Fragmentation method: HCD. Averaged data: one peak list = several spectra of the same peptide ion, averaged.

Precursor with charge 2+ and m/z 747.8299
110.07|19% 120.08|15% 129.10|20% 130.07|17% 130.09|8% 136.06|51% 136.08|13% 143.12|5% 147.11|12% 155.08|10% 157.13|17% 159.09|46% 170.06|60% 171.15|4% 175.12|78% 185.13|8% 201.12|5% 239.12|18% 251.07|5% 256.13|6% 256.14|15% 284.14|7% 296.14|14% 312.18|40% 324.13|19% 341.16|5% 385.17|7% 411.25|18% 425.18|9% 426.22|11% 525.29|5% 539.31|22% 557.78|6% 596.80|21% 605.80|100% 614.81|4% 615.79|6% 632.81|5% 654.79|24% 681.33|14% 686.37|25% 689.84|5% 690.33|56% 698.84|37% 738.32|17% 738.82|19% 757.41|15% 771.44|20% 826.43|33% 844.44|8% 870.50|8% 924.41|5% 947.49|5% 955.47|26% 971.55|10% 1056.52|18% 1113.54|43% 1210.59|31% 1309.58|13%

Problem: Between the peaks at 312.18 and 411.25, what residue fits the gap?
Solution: A residue mass of 99.07, that of valine (V), matches the observed gap of 99.07.

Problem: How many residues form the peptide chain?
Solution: Residues: 12.

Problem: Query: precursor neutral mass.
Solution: 1493.645 Da, obtained as 2 × (m/z − 1.00728).

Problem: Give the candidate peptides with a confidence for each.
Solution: WPGTES[Phospho]AFQVHR (confidence 0.98)

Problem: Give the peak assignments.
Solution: y11-H3PO4++ at 605.80; y1+ at 175.12; imm W at 159.09; y10-H3PO4+ at 1113.54; y2+ at 312.18; prec-H3PO4++ at 698.84; y7-H3PO4+ at 826.43; y11-H3PO4+ at 1210.59; y8-H3PO4+ at 955.47; y5+ at 686.37; y11++ at 654.79; y4+ at 539.31; imm H at 110.07; prec-H2O++ at 738.82; y9-H3PO4+ at 1056.52; y3+ at 411.25; imm F at 120.08; a2+ at 256.14; y6+ at 757.41; int PG at 155.08; b2+ at 284.14; int PGTE at 385.17; int PGT at 256.13; b3+ at 341.16; y7+ at 924.41

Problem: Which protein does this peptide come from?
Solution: Uncharacterized N-acetyltransferase YhbS (yhbS, P63417), residues 134 to 145.

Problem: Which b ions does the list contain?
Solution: b2 and b3.